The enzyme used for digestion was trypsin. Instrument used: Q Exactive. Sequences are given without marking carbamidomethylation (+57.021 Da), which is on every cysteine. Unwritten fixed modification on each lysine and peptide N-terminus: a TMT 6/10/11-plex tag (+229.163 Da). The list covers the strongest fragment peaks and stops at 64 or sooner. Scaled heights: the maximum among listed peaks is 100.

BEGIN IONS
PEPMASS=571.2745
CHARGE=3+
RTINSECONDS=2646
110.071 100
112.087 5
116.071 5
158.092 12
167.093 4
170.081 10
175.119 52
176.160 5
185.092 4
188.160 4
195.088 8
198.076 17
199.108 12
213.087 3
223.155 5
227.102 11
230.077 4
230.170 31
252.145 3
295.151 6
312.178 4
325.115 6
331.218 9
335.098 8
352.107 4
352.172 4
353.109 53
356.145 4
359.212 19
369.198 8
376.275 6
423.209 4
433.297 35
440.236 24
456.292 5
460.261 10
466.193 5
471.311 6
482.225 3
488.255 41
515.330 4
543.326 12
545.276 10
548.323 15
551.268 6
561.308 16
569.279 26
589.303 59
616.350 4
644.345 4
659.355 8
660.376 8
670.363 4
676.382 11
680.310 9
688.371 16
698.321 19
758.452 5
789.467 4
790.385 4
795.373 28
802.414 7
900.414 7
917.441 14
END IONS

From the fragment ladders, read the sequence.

Precursor m/z 571.2745 at 3+ works out to 1710.802 Da neutral mass.

y series, read from the C-terminus, starting from water plus a proton (19.018):
y1 175.119: +156.101 = R
y2 312.178: +137.059 = H
y3 369.198: +57.020 = G
y4 440.236: +71.038 = A
y5 569.279: +129.043 = E
y6 698.321: +129.042 = E
y7 795.373: +97.052 = P
Remaining mass between the last y ion and MH+: 916.44 = an unread stretch

Starting from a proton (1.007), the b series reads from the N-terminus:
b1 359.212: +358.205 = E with the terminal +229.16
b2 488.255: +129.043 = E
b3 589.303: +101.048 = T
b4 688.371: +99.068 = V
b5 802.414: +114.043 = N
b6 917.441: +115.027 = D

Peptide: EETVNDPEEAGHR | calculated mass: 1710.801 Da.

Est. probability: 0.99
Assigned peaks:
ion	m/z
y1	175.12
y2	312.18
y3	369.20
y4	440.24
y5	569.28
y6	698.32
y7	795.37
b1	359.21
b2	488.26
b3	589.30
b4	688.37
b5	802.41
b6	917.44
y1-NH3	158.09
y2-NH3	295.15
y3-NH3	352.17
y4-NH3	423.21
y5-H2O	551.27
y6-H2O	680.31
b4-H2O	670.36
b6-NH3	900.41
a1	331.22
a2	460.26
a3	561.31
a4	660.38
int. GH-CO	167.09
int. DP-CO	185.09
int. GH	195.09
int. PE-CO	199.11
int. DP	213.09
int. PE	227.10
int. ND	230.08
int. PEE	356.15
imm(H)	110.07
imm(R-NH3)	112.09
cleaved tag	230.17